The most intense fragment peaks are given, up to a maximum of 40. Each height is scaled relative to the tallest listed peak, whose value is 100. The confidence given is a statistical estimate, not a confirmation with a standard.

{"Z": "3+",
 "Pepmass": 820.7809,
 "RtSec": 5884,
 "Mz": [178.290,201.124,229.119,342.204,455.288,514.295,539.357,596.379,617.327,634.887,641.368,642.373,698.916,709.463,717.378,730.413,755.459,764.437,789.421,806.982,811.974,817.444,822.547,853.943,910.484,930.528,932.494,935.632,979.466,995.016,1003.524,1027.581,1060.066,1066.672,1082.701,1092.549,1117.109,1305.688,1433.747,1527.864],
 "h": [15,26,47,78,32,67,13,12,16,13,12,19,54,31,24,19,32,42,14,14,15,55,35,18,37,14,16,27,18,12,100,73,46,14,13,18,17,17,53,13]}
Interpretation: DLLIWLEGHLDQPLSLDNVAAK (0.99)
PTMs: none
Molecular formula: C112H178N28O34
Calculated mass: 2459.3060 Da
Mass error: +6.0 ppm
Explained intensity: 64%
Cleavages seen: 12 of 21
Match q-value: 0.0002
From protein: Right origin-binding protein (rob, P0ACI1)
Location: 9-30
Stretches of unproven order: D1-L2, G8-D11, D17-K22
Labelled peaks:
mz,ion
201.12,a2
229.12,b2
342.20,b3
455.29,b4
514.30,y10++
617.33,y6
641.37,b5
717.38,b12++
730.41,y7
789.42,y15++
817.44,y8
853.94,y16++
910.48,y17++
930.53,y9
995.02,y18-NH3++
1003.52,y18++
1027.58,y10
1060.07,y19++
1305.69,b11
1433.75,b12

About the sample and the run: Source organism: Escherichia coli. Sample conditions: fraction: peptide SEC fraction 7. Digest: trypsin. The peptide ions were fragmented by HCD; the mass spectrometer was Orbitrap Fusion Lumos.